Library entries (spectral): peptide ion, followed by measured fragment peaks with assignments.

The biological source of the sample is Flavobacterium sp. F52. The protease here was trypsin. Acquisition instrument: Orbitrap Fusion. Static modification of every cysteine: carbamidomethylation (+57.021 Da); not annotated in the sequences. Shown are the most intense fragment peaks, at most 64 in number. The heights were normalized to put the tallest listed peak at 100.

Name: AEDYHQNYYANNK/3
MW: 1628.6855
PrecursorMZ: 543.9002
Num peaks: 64
261.156 9 y2
375.195 13 y3
403.879 9
416.159 15
429.670 12 b7^2+
432.221 12
446.234 56 y4
466.267 11
470.896 11
482.228 8
497.204 17
498.480 8
504.578 10
519.739 18
519.993 8
521.485 12
523.283 18
528.176 10
528.499 14
528.753 8
531.236 16
532.220 10
535.991 11
536.239 12
538.599 8
540.492 8
567.746 9 y9-NH3^2+
571.949 21
576.261 32 y9^2+
603.286 8
603.619 13
604.811 35
608.953 22
609.295 71 y5
614.960 9
636.962 10
642.636 35
657.794 39 y10^2+
657.964 13
658.254 14
658.260 15
662.326 39
663.971 16
696.839 10
698.287 8
705.843 92
706.292 10 y11-H2O^2+
706.798 40 y11-NH3^2+
707.293 43 y11-NH3^2+ 13C
715.305 100 y11^2+
744.292 12 b6
756.367 44
762.310 9
770.825 34 y12-H2O^2+
771.317 33 y12-NH3^2+
772.354 23 y6
779.829 71 y12^2+
802.435 15
806.889 30
857.415 26
858.330 11 b7
886.398 17 y7
1014.464 15 y8
1021.390 10 b8
Reliability: very strong

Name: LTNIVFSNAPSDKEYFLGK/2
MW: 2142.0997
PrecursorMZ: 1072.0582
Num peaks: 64
300.133 15
311.171 26 b3-H2O
317.221 28 y3
329.181 86 b3
381.172 17
390.220 20
414.269 37 a4
428.247 23 internal-TNIV
429.257 16
442.262 90 b4
464.288 30 y4
484.238 13
497.320 14
499.251 27
513.340 63 a5
525.308 13
541.334 92 b5
560.299 15
575.323 25
587.304 14
592.806 14
615.309 16
627.352 25 y5
628.353 60
688.407 26 b6
694.363 15 b13^2+
756.405 19 y6
758.402 18 b7-NH3
776.391 14
777.385 14
791.872 14
802.391 36
809.905 13
826.411 25
826.944 14
827.443 20
841.916 16
847.391 18
847.417 30
847.433 20
849.034 16
851.413 22 y15^2+
867.369 22
884.477 28 y7
905.935 15
908.469 26
908.963 44
910.465 15
914.945 15
930.863 18
960.518 83 b9
964.989 44 y17^2+
1000.008 13
1015.523 15 y18^2+
1016.506 14
1022.005 17
1038.489 15
1063.055 47 precursor-H2O^2+
1063.541 100 precursor-NH3^2+
1074.005 55
1183.597 53 y10
1254.639 25 y11
1255.661 18
1455.709 17 y13
Reliability: very strong

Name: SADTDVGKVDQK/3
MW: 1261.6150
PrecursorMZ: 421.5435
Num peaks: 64
217.083 6 internal-DT
251.105 4
257.163 13
258.145 9 y2-NH3
275.174 14 y2
304.167 5
314.097 11
326.178 6
332.111 15
344.164 5
373.172 6 y3-NH3
385.138 8
385.172 5
387.232 12 y7^2+
387.729 11
390.197 15 y3
397.176 6
400.217 13 internal-DVGK
403.155 6
408.896 4
413.208 6
415.208 6
445.237 8
475.743 7
476.252 6
486.256 6 y9-H2O^2+
489.269 20 y4
493.754 5
494.247 5
495.264 11 y9^2+
495.772 10
499.288 13
502.760 6
510.746 5
511.271 5
516.747 8
523.279 5
528.277 7
543.764 5 y10-H2O^2+
544.267 7 y10-NH3^2+
546.269 4
547.285 5
552.780 37 y10^2+
568.284 7
579.290 6 y11-H2O^2+
580.284 6
588.295 6 y11^2+
588.799 14
614.313 7
617.356 17 y5
639.344 5
650.276 10
651.291 4
656.361 6 y6-H2O
657.356 12 y6-NH3
658.371 6
674.380 100 y6
715.362 4
716.365 9
773.452 27 y7
830.384 14
888.476 24 y8
901.421 8
989.518 11 y9
Reliability: very strong

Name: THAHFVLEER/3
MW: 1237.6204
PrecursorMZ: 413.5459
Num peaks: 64
212.124 3
239.115 7 b2
256.131 3
283.156 4
285.133 5 internal-HF
292.141 4 b3-H2O
297.654 4
304.162 22 y2
310.152 17 b3
311.163 3
325.168 3
328.151 3
331.147 4
333.180 4
337.162 3
341.098 3
343.619 3
346.160 8 internal-HAH
352.168 3
353.012 3
356.149 3
356.172 5 internal-AHF
357.659 3
360.861 3
366.190 3
374.156 7
380.201 8
384.197 3
391.189 7
392.667 3
404.180 4
405.164 6
405.198 4
405.221 3
407.554 5
409.178 3
415.193 8 y3-H2O
416.172 3 y3-NH3
419.210 21
420.220 6
421.238 4
429.201 6 b4-H2O
433.204 29 y3
447.208 32 b4
447.233 4
448.218 5
455.606 3
465.235 3
500.759 6 y8^2+
521.222 4
528.277 3 y4-H2O
529.260 6 y4-NH3
546.287 100 y4
548.285 12
566.285 6 a5
569.294 4 y9^2+
569.786 6
581.626 3
592.296 3
594.276 14 b5
645.352 48 y5
647.350 6
686.323 3
792.425 26 y6
Reliability: very strong